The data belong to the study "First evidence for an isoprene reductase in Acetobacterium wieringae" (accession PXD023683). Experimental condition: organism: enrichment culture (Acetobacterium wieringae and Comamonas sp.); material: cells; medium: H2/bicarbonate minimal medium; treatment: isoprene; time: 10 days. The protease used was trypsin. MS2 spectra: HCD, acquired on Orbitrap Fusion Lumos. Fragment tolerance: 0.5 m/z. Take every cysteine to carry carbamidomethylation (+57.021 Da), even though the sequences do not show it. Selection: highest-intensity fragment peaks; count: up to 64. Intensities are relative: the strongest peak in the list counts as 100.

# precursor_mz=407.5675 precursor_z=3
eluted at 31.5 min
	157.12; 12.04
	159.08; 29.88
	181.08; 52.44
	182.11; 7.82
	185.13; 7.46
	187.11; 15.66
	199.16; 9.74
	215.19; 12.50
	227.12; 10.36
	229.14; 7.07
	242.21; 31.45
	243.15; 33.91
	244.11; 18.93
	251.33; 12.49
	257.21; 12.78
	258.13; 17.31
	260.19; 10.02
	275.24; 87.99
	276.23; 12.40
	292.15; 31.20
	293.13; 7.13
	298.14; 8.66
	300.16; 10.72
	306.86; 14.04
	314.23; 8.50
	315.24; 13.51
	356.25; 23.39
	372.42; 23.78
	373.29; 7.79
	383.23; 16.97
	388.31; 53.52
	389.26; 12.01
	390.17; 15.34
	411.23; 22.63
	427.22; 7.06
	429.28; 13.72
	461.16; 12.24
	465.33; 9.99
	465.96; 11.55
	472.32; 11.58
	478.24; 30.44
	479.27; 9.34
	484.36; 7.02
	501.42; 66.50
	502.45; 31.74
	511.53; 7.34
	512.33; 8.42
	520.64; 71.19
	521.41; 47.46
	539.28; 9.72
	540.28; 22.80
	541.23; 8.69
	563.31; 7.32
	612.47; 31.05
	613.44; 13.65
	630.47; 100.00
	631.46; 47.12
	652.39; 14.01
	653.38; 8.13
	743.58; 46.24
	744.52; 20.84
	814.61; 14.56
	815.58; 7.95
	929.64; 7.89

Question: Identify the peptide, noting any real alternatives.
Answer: {"YQDALELIKK": 0.99}

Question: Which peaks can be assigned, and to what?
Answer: 275.24 (y2), 388.31 (y3), 501.42 (y4), 251.33 (y4++), 630.47 (y5), 743.58 (y6), 372.42 (y6++), 814.61 (y7), 929.64 (y8), 292.15 (b2), 478.24 (b4), 257.21 (y2-H2O), 484.36 (y4-NH3), 306.86 (y5-H2O++), 390.17 (b3-NH3), 461.16 (b4-NH3), 563.31 (a5), 389.26 (y3 isotope), 479.27 (b4 isotope), 631.46 (y5 isotope), 744.52 (y6 isotope), 815.58 (y7 isotope)

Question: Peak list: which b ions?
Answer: b2 and b4.

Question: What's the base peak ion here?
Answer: The annotation at m/z 630.47 is y5, which stands for the last 5 residues (ELIKK), charge 1+.

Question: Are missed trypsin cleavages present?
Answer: The enzyme failed to cut after K9, giving a count of 1.

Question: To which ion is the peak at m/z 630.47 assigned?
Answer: Peak m/z 630.47 -> y5: the last 5 residues (ELIKK), charge 1+.